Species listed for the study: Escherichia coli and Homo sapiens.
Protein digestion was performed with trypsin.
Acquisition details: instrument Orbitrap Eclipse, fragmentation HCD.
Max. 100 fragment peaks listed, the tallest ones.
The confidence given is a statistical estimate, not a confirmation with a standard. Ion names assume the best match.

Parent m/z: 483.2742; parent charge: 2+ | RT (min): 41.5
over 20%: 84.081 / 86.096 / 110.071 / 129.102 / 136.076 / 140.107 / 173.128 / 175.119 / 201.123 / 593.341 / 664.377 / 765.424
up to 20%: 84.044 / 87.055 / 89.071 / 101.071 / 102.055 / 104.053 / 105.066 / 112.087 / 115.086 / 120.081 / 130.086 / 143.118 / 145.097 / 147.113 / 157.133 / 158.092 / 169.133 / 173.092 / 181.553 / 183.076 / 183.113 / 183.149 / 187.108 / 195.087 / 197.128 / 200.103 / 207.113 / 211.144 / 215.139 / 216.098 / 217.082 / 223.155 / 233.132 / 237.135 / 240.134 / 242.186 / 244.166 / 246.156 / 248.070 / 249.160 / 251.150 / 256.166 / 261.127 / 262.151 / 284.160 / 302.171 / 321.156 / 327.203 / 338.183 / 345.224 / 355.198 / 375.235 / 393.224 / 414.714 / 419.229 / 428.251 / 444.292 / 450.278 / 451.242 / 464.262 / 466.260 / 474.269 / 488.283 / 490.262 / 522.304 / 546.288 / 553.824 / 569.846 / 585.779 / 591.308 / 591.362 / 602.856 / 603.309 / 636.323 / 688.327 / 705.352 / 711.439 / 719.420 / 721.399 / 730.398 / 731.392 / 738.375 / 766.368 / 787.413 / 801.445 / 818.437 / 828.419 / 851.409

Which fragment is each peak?
86.096 immonium L/I; 112.087 immonium R-NH3; 136.076 immonium Y; 145.097 int TA-CO; 158.092 y1-NH3; 173.092 int TA; 173.128 a2; 175.119 y1; 183.113 b2-H2O; 197.128 int IT-H2O; 201.123 b2; 215.139 int IT; 256.166 int AK(prop); 284.160 b3-H2O; 302.171 b3; 321.156 y2-NH3; 327.203 int AAK(prop); 338.183 y2; 355.198 b4-H2O; 419.229 int AK(prop)Y; 428.251 int TAAK(prop); 474.269 precursor-H2O^2; 490.262 int AAK(prop)Y; 522.304 y3; 593.341 y4; 664.377 y5; 765.424 y6

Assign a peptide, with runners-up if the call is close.
SITAAK(prop)YR - 90%

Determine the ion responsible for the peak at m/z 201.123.
The peak at m/z 201.123 is the ion b2, which here means the first 2 residues (SI), charge 1+.